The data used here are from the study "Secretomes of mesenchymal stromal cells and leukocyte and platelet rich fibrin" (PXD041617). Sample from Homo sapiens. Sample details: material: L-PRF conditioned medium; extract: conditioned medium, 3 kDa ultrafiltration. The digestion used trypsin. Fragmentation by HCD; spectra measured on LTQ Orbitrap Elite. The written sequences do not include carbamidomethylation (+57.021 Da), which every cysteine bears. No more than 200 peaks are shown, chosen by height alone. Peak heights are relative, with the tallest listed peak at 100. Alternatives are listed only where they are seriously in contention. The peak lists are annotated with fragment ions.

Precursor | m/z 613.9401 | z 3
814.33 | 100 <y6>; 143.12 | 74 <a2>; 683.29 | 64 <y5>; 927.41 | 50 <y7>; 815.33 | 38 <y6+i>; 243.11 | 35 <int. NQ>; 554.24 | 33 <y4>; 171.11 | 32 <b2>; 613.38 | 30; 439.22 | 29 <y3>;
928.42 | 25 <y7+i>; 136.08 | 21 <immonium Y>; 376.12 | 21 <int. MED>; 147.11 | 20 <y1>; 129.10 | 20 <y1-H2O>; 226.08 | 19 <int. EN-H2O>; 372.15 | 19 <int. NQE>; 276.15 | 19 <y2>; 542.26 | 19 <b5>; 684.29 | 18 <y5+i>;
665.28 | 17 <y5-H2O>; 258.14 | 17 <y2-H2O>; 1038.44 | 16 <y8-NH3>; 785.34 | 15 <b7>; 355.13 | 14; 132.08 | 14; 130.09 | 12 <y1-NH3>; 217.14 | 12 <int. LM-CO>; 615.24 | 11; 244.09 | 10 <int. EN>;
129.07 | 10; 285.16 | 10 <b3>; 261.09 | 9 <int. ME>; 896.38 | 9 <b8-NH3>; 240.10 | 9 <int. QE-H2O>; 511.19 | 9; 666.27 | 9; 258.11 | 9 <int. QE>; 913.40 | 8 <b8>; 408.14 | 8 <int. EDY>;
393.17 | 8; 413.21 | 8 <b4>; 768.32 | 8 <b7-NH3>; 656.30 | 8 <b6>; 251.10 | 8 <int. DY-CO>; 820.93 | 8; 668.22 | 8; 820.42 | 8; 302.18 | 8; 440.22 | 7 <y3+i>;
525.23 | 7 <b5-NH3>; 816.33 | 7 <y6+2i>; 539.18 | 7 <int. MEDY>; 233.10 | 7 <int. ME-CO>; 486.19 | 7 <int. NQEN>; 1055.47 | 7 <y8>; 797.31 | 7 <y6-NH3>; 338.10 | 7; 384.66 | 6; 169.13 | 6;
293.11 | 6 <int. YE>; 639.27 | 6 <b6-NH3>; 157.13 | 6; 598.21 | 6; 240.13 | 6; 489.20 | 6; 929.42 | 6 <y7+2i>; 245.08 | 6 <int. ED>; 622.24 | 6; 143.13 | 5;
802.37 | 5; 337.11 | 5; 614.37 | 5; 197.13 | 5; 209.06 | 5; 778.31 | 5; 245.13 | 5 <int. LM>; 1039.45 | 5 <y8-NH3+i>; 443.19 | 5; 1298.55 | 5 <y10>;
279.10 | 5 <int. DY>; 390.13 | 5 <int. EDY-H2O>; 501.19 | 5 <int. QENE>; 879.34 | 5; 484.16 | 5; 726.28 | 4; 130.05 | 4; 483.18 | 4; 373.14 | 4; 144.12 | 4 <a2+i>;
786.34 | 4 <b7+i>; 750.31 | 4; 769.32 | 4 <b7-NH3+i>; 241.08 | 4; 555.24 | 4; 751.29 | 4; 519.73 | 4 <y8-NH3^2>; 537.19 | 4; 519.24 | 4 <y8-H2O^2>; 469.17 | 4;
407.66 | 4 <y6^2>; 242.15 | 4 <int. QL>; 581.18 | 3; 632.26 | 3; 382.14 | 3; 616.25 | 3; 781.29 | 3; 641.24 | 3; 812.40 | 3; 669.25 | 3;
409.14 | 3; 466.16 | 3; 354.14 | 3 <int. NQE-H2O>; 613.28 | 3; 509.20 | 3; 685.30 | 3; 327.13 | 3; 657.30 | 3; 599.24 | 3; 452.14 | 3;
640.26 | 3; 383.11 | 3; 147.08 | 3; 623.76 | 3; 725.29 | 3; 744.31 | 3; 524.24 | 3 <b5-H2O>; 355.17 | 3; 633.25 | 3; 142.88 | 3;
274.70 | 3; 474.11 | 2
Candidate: AVNQENEQLMEDYEK (confidence 0.99)
Mass error: -0.4 ppm
Explained intensity: 73%
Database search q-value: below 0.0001
Source protein: Alpha-actinin-1 (ACTN1, P12814)
Observed mass: 1838.798 Da
Specificity: one end was not made by the enzyme
Order not fixed by the main ion series: A1-V2